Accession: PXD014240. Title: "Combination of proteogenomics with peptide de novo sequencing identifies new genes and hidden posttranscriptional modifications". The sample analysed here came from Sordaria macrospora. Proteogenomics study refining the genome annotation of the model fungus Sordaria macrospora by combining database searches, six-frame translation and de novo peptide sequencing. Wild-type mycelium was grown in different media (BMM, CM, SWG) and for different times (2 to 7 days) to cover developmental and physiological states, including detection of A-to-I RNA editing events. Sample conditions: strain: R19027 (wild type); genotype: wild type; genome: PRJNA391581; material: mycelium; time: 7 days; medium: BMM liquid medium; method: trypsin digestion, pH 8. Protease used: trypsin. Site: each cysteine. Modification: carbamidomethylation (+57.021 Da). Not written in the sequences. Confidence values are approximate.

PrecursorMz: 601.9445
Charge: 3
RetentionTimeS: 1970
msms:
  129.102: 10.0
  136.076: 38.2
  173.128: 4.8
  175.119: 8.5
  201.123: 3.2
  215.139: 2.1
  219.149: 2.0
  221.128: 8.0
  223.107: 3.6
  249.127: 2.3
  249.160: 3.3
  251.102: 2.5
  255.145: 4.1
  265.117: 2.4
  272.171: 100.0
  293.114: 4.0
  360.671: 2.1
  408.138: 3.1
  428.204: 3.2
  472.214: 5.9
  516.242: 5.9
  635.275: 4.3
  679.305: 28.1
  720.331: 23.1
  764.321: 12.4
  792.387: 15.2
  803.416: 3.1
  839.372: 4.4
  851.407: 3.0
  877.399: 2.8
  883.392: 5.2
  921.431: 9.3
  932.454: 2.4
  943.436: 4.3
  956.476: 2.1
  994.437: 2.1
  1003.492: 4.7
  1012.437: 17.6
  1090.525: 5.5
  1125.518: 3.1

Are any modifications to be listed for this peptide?
The answer is no.

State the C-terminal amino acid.
The residue is arginine (R).

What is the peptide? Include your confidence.
TFKGGNDYEIYEDPR
Estimated probability: 0.99

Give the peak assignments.
136.076 (imm Y), 175.119 (y1), 221.128 (a2), 249.127 (b2), 255.145 (y2-NH3), 265.117 (int. YE-CO), 272.171 (y2), 293.114 (int. YE), 360.671 (b7²⁺), 408.138 (int. DYE), 516.242 (y4), 679.305 (y5), 720.331 (b7), 792.387 (y6), 883.392 (b8), 921.431 (y7), 1012.437 (b9), 1125.518 (b10)
Probable co-eluting peptide: ISAEGELIEDK (2+), giving 201.123 (b2), 803.416 (y7), 932.454 (y8), 1003.492 (y9), 1090.525 (y10)